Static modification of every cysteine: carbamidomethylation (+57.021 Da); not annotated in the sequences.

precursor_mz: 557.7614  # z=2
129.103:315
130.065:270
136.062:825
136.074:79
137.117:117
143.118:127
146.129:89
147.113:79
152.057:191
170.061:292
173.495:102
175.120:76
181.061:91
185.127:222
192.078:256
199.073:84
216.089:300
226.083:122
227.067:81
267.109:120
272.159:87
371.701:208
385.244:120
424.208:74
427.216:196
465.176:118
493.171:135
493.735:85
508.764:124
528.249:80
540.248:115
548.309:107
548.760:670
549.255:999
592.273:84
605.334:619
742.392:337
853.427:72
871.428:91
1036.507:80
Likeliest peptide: QDEHGYISR(+10) (0.99)
Modified residues: a heavy SILAC label on R9
Chemical formula: C40[13C]6H69N11[15N]4O17
Calculated monoisotopic mass: 1113.5079 Da
Error: +0.4 ppm
Matched intensity: 53%
Protein match: Heat shock protein beta-1 (HSPB1, P04792)
Precursor neutral mass: 1113.508 Da
Residues the ladder does not order: none
Peak annotations:
| m/z | ion |
|---|---|
| 549.255 | p-NH3++ |
| 548.760 | p-H2O++ |
| 605.334 | y5+ |
| 742.392 | y6+ |
| 185.127 | y1+ |
| 371.701 | y6++ |
| 427.216 | y7-H2O++ |
| 493.171 | b4-NH3+ |
| 226.083 | b2-H2O+ |
| 385.244 | y3+ |
| 267.109 | int. EH |
| 548.309 | y4+ |
| 871.428 | y7+ |
| 272.159 | y2+ |
| 493.735 | y8++ |
| 227.067 | b2-NH3+ |
| 136.074 | imm(Y) |
| 853.427 | y7-H2O+ |

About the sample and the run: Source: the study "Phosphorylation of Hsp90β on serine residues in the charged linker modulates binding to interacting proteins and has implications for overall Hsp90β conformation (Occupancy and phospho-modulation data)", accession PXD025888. The biological material was derived from Homo sapiens. What were the spectra measured on? Orbitrap Fusion.